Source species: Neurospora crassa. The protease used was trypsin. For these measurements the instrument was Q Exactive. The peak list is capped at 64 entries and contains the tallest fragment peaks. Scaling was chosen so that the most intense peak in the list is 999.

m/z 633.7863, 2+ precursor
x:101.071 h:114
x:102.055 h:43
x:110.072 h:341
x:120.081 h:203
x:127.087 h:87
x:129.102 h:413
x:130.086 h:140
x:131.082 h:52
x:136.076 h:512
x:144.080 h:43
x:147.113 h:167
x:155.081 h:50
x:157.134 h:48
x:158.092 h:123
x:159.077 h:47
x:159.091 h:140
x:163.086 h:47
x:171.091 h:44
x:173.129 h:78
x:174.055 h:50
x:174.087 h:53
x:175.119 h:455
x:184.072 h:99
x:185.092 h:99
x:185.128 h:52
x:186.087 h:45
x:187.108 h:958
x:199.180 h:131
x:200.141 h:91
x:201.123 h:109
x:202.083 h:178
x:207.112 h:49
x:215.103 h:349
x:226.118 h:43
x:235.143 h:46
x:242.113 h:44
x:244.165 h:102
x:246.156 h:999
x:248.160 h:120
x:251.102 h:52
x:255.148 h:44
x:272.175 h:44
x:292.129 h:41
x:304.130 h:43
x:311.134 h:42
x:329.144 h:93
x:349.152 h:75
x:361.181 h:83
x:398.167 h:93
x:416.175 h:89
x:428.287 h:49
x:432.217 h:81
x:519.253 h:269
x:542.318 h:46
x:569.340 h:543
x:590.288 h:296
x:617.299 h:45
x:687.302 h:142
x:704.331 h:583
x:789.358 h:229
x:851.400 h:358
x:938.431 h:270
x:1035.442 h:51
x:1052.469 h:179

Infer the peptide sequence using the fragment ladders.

Since the precursor at m/z 633.7863 has charge 2+, its neutral mass is 1265.558 Da.

y ladder, starting at 19.018 for water plus a proton, read from the C-terminus:
y1 175.119: +156.101 = R
y2 246.156: +71.037 = A
y3 361.181: +115.025 = D
y4 432.217: +71.036 = A
y5 519.253: +87.036 = S
y6 590.288: +71.035 = A
y7 704.331: +114.043 = N
y8 851.400: +147.069 = F
y9 938.431: +87.031 = S
y10 1052.469: +114.038 = N
Taking the last y ion from MH+ leaves 214.10 = a gap that may be D + V (this step gives no order)

From the N-terminus, the b series, with one proton (1.007) as its origin:
b2 215.103: +214.096 = a gap that may be D + V (this step gives no order)
b3 329.144: +114.041 = N
b4 416.175: +87.031 = S

What the steps support is [214.096 Da]NSFNASADAR; they leave the rest open.

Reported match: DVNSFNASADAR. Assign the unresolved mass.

- DV: calculated 214.095, observed 214.096
The whole peptide comes to 1265.564 Da, against 1265.558 measured.

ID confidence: 99%
Annotated peaks: imm F 120.081; internal AS-CO 131.082; y1-NH3 158.092; internal AS 159.077; internal NS-CO 174.087; y1 175.119; internal NS-H2O 184.072; internal NA 186.087; a2 187.108; internal NS 202.083; b2 215.103; y2 246.156; b3-H2O 311.134; b3 329.144; internal NSF 349.152; y3 361.181; b4-H2O 398.167; b4 416.175; y4 432.217; y5 519.253; y6 590.288; y7-NH3 687.302; y7 704.331; y8 851.400; y9 938.431; y10-NH3 1035.442; y10 1052.469